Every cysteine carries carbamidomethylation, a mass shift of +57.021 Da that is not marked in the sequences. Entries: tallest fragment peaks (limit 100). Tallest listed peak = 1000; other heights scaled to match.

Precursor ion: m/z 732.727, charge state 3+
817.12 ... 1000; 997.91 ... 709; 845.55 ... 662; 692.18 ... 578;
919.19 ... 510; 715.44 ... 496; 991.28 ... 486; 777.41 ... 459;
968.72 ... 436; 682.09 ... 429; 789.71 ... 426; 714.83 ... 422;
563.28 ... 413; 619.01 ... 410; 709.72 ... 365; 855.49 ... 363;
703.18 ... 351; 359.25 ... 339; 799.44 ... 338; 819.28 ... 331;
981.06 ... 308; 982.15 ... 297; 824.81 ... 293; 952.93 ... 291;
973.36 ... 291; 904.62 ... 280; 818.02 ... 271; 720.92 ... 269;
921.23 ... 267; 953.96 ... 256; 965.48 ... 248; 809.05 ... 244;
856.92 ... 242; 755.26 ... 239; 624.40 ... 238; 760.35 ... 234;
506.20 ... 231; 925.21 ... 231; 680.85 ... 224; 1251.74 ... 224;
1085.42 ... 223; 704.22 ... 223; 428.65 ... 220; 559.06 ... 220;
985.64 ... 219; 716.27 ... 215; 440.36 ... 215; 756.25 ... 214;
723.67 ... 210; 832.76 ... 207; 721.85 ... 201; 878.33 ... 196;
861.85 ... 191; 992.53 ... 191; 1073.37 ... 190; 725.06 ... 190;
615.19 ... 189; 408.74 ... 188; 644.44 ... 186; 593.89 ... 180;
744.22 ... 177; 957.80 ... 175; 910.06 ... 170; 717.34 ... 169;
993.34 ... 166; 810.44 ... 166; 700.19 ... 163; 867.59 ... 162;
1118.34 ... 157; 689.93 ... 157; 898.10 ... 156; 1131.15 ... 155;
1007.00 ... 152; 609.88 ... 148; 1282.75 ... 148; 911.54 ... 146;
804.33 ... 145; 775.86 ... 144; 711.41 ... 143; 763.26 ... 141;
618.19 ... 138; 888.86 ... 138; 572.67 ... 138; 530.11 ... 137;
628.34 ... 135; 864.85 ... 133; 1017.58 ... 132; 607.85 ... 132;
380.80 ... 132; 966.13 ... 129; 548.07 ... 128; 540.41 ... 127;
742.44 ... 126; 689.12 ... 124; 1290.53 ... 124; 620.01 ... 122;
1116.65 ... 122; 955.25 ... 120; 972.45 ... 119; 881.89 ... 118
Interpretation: LTIGYAPQQISSFNIGFPSR
Match probability: 0.90
Also possible: n/a
Formula: C101H154N26O29
Matched intensity: 8%
Precursor neutral mass: 2195.159 Da
Annotated peaks:
y3	359.25
y4	506.20
y5	563.28
y14^2+	789.71
y18^2+	991.28
b9	972.45

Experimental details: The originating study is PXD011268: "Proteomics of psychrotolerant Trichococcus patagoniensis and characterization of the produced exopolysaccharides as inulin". In terms of species, the sample is from Trichococcus patagoniensis. Experimental condition: strain: DSM 18806T; material: cells; treatment: growth at 0 °C; extract: French press lysate, in-gel tryptic digest; fraction: gel slice c. The peptides result from digestion with trypsin. The mass spectrometer used was LTQ Orbitrap, with CID as the fragmentation method. Expect fragment mass errors of up to 0.5 m/z.